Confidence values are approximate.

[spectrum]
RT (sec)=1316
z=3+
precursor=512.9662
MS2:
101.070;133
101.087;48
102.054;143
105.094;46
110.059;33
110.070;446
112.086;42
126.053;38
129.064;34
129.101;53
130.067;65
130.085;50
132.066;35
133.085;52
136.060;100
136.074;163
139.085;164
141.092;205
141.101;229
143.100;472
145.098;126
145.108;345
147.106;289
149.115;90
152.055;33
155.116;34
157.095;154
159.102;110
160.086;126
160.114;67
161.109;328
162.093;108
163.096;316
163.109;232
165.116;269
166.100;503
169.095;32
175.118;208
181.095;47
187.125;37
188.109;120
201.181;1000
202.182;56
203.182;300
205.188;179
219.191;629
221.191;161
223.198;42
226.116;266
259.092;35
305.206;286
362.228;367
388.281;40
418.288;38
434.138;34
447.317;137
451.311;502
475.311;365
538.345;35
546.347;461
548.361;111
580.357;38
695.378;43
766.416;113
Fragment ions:
m/z 101.07: Q immonium
m/z 102.05: E immonium
m/z 305.21: whole tag
m/z 362.23: b1
m/z 447.32: a2
m/z 451.31: y1
m/z 475.31: b2
m/z 546.35: b3
m/z 580.36: y2
m/z 695.38: y3
m/z 766.42: y4
Candidate peptides:
1. [+304.2054]-GIAPQADEK[+304.2054] 99%
Mods: an iTRAQ 8-plex tag on the N-terminus and an iTRAQ 8-plex tag on K9; Calculated mass: 1535.8769 Da; Precursor mass error: -0.1 ppm; Matched intensity: 23%; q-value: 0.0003; Precursor neutral mass: 1535.877 Da; Order taken from the database: P4-Q5

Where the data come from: Origin (species): Drosophila melanogaster. Recorded for this sample: material: male reproductive system (testis, accessory gland, ejaculatory duct, ejaculatory bulb); extract: TiO2 phosphopeptide enrichment; mixed conditions: Wolbachia wMel-infected and uninfected males, 3 replicates each. Enzyme: trypsin. Fragment spectra were generated by HCD and measured on Q Exactive HF.